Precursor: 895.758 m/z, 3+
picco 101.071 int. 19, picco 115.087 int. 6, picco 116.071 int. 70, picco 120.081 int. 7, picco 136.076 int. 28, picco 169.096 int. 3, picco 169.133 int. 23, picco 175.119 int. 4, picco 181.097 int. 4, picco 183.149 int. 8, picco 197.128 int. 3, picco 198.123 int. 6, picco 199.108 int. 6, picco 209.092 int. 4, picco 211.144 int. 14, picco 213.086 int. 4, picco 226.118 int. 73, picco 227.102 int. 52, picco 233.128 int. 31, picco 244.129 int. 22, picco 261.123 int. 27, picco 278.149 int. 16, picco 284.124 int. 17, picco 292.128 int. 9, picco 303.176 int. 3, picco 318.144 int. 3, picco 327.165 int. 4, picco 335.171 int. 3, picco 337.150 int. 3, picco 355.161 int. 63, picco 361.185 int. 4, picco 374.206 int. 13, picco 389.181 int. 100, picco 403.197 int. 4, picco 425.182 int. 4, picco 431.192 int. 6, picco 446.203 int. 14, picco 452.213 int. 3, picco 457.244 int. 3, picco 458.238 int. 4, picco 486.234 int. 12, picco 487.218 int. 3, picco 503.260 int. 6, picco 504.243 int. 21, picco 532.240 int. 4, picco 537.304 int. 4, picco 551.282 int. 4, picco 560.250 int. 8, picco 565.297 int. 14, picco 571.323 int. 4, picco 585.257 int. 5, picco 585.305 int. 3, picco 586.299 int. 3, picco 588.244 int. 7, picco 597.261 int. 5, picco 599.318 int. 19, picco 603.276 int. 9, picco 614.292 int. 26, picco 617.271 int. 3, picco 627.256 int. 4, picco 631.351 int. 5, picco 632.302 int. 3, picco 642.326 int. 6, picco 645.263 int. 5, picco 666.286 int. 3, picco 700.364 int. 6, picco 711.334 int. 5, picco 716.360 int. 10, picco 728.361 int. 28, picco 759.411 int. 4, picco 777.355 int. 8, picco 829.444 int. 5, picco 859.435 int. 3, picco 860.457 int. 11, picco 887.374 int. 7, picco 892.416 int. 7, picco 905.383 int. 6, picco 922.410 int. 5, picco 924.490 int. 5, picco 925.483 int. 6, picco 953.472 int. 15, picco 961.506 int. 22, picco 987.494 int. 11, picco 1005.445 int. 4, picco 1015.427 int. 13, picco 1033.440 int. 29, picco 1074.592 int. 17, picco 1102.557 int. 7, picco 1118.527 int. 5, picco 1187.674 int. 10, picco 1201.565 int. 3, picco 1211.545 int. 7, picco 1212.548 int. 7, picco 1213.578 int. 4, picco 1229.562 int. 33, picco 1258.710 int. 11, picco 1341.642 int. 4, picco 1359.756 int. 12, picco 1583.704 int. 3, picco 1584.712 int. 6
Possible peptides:
* FGYGYGPYQPVPEQPLYPQPYQP - 99%
Modified residues: none; Elemental formula: C131H173N27O35; Intensity explained: 64%; Source protein: Statherin (STATH, P02808)
Peak identities: 116.071 is y1, 244.129 is y2, 504.243 is y4, 632.302 is y5, 892.416 is y7, 1102.557 is y9, 425.182 is b4, 588.244 is b5, 645.263 is b6, 905.383 is b8, 1033.440 is b9, 1229.562 is b11, 1583.704 is b14, 226.118 is y2-H2O, 227.102 is y2-NH3, 389.181 is y3-H2O, 486.234 is y4-H2O, 487.218 is y4-NH3, 1213.578 is y10-NH3, 1341.642 is y11-H2O, 627.256 is b6-H2O, 887.374 is b8-H2O, 1015.427 is b9-H2O, 1211.545 is b11-H2O, 1212.548 is b11-NH3, 560.250 is a5, 617.271 is a6, 1005.445 is a9, 1201.565 is a11, 318.144 is internal YGP, 337.150 is internal PEQ-H2O, 355.161 is internal PEQ, 374.206 is internal PLY, 446.203 is internal GPYQ, 452.213 is internal PEQP, 551.282 is internal PVPEQ, 565.297 is internal PEQPL, 585.305 is internal PYQPV, 599.318 is internal PLYPQ, 614.292 is internal PQPYQ, 728.361 is internal PEQPLY, 101.071 is Q immonium, 120.081 is F immonium, 136.076 is Y immonium, 1584.712 is b14 isotope

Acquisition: Species sampled: Homo sapiens. Recorded for this sample: material: saliva; clinical group: healthy; fraction: 8. These are HCD spectra.